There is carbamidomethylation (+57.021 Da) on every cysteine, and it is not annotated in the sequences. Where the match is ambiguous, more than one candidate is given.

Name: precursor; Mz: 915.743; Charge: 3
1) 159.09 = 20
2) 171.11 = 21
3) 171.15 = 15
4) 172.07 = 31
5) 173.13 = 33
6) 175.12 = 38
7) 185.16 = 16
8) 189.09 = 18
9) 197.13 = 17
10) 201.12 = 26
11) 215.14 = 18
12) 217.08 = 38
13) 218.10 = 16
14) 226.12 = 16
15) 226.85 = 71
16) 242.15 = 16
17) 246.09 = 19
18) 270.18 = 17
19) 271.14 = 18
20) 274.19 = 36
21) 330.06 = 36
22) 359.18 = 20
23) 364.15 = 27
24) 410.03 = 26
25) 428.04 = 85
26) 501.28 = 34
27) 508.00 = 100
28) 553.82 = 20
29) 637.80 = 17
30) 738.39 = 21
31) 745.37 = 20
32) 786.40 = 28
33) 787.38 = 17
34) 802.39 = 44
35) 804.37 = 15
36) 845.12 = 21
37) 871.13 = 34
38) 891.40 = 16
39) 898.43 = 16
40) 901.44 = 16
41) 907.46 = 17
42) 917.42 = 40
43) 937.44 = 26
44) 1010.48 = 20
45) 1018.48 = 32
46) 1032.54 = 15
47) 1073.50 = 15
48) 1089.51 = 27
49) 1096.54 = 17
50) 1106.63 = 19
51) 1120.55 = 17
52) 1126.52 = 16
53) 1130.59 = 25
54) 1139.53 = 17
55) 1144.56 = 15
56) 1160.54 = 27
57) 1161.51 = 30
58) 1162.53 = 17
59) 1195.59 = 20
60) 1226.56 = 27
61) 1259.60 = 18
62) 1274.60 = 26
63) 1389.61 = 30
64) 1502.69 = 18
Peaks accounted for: 175.12 [y(1)+]; 189.09 [a(2)+]; 217.08 [b(2)+]; 274.19 [y(2)+]; 364.15 [b(3)+]; 804.37 [y(6)+]; 891.40 [y(7)+]; 1226.56 [y(10)+]; 1389.61 [y(11)+]; 1502.69 [y(12)+]
Peptide matches: {"SEFMTMTSGTGLLYSTFSHYDDVR": "probable"}
Modifications: none
Calculated mass: 2744.2098 Da
Explained intensity: 16%
Bonds covered: 9 of 23
Source protein: Large ribosomal subunit assembly factor BipA (bipA, P0A3B3)
Residues: 453-476
Neutral mass: 2744.207 Da
Order taken from the database: S1-E2, M4-L12, S15-F17, H19-D22

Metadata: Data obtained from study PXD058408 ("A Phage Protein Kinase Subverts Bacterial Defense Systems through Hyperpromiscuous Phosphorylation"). The sample comes from Escherichia coli. The sample: material: cells. Proteolytic enzyme: trypsin. Ion dissociation was performed by HCD.